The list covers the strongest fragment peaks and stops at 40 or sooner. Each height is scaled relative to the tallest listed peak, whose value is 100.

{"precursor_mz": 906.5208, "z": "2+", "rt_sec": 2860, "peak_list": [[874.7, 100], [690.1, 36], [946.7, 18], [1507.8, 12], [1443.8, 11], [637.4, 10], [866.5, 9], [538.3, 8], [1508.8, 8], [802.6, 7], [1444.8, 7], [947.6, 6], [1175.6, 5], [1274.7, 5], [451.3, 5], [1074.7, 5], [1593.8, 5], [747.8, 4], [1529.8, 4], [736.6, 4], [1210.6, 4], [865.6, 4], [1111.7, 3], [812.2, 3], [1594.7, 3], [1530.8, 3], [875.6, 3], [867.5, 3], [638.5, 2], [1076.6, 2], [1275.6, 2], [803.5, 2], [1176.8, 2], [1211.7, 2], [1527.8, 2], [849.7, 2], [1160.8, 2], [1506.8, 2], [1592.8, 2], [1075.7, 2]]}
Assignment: [Acetyl]-M[Oxidation]EDK[iTRAQ8plex]PLVVSK[iTRAQ8plex] 0.99
Modifications: acetylation on the N-terminus, oxidation on M1, an iTRAQ 8-plex tag on K4 and an iTRAQ 8-plex tag on K10
Formula: C66[13C]14H138N18[15N]2O24S
Precursor error: -3.0 ppm
Intensity explained: 40%
Backbone bonds with an ion: 8 of 9
Observed mass: 1811.027 Da
Peak assignments: 451.3 y(1); 538.3 y(2); 637.4 y(3); 638.5 y(3) M+1; 690.1 y(7)++; 736.6 y(4); 747.8 y(8)++; 812.2 y(9)++; 866.5 b(4); 867.5 b(4) M+1; 946.7 y(6); 947.6 y(6) M+1; 1076.6 b(6); 1175.6 b(7); 1176.8 b(7) M+1; 1274.7 b(8); 1275.6 b(8) M+1

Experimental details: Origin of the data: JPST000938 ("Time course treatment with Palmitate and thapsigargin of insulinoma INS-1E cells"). Sample species: Rattus rattus. Recorded for this sample: material: INS-1E insulinoma cells; strain: INS-1E. The proteins underwent trypsin digestion. Peptides were fragmented with CID and the spectra were recorded on LTQ Orbitrap Velos. Fragments were measured at unit resolution, so match them within 0.5 m/z.